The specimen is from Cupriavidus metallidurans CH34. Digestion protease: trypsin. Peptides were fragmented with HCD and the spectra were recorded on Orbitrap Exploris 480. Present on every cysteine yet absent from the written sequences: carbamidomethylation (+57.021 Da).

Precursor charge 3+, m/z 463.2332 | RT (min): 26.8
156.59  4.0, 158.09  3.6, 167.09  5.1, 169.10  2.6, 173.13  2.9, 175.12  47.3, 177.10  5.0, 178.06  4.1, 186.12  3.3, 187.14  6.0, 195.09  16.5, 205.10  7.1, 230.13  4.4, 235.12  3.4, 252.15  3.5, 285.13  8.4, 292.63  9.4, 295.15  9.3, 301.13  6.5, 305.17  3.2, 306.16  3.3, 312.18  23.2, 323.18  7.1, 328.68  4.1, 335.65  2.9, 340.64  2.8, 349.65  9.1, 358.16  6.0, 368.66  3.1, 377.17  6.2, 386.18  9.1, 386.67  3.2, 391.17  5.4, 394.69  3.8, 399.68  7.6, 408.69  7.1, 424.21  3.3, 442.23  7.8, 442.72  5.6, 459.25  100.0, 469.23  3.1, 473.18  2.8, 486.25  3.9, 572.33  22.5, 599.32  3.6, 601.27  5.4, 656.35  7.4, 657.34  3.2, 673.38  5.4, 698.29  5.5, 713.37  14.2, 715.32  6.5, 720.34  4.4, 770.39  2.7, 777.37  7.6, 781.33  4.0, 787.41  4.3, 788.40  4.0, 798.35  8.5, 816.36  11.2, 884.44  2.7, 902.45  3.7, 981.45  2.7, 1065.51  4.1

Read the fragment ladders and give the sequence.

The precursor m/z of 463.2332 at charge 3+ translates to a neutral mass of 1386.678 Da.

y ladder as read from the C-terminus, with water plus a proton (19.018) as the base:
y1 175.12: +156.10 = R
y2 312.18: +137.06 = H
y3 459.25: +147.07 = F
y4 572.33: +113.08 = L/I
y5 673.38: +101.05 = T
y6 787.41: +114.03 = N
y7 902.45: +115.04 = D
y8 1065.51: +163.06 = Y
Remainder from the last y ion to MH+: 322.18 = a gap (residues unknown)

b series, read from the N-terminus, beginning at a proton (1.007):
b2 186.12: +185.11 = a gap consistent with G + K
b3 323.18: +137.06 = H
b4 486.25: +163.07 = Y
b5 601.27: +115.02 = D
b6 715.32: +114.05 = N
b7 816.36: +101.04 = T

Sequence with mass gaps: <185.11>HYDNTLFHR. Leu and Ile weigh the same, so both are written L.

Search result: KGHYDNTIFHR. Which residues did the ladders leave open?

- KG: calculated 185.116, observed 185.11
Its calculated mass is 1386.679 Da, and the precursor gives 1386.678.

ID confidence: very high
Peak assignments: 175.12 y1; 312.18 y2; 156.59 y2^2; 459.25 y3; 230.13 y3^2; 572.33 y4; 673.38 y5; 787.41 y6; 902.45 y7; 1065.51 y8; 186.12 b2; 323.18 b3; 486.25 b4; 601.27 b5; 715.32 b6; 816.36 b7; 408.69 b7^2; 158.09 y1-NH3; 295.15 y2-NH3; 656.35 y5-NH3; 328.68 y5-NH3^2; 770.39 y6-NH3; 884.44 y7-H2O; 442.72 y7-H2O^2; 169.10 b2-NH3; 305.17 b3-H2O; 306.16 b3-NH3; 292.63 b5-NH3^2; 698.29 b6-NH3; 349.65 b6-NH3^2; 798.35 b7-H2O; 399.68 b7-H2O^2; 167.09 int. GH-CO; 195.09 int. GH; 285.13 int. FH; 301.13 int. HY; 473.18 int. GHYD